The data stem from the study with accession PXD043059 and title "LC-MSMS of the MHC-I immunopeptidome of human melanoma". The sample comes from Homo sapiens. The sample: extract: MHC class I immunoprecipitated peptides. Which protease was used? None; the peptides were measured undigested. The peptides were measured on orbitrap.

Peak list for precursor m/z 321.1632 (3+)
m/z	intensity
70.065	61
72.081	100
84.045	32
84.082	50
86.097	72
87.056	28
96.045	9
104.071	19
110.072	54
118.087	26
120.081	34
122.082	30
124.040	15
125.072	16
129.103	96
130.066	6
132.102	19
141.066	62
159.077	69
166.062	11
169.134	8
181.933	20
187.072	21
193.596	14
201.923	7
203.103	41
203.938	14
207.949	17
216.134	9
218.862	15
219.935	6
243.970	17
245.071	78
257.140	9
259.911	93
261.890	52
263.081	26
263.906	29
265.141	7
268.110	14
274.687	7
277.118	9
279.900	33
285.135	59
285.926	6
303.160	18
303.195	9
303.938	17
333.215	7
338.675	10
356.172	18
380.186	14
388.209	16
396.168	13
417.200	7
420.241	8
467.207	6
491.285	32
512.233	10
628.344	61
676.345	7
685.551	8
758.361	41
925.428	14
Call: GEFHASSKV (confidence 99%)
PTMs: none; Calculated mass: 960.4665 Da; Precursor error: +1.3 ppm; Explained intensity: 30%; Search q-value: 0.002; Organism: Homo sapiens; Neutral mass: 960.468 Da
Marked peaks: 118.087 is y1 +V, 333.215 is y3 +SK, 420.241 is y4 +S, 491.285 is y5 +A, 628.344 is y6 +H, 388.209 is y7 2+ +F, 187.072 is b2 +GE, 159.077 is a2, 356.172 is int(FHA), 72.081 is imm. V, 84.045 is imm. E-H2O, 84.082 is imm. K-NH3, 110.072 is imm. H, 120.081 is imm. F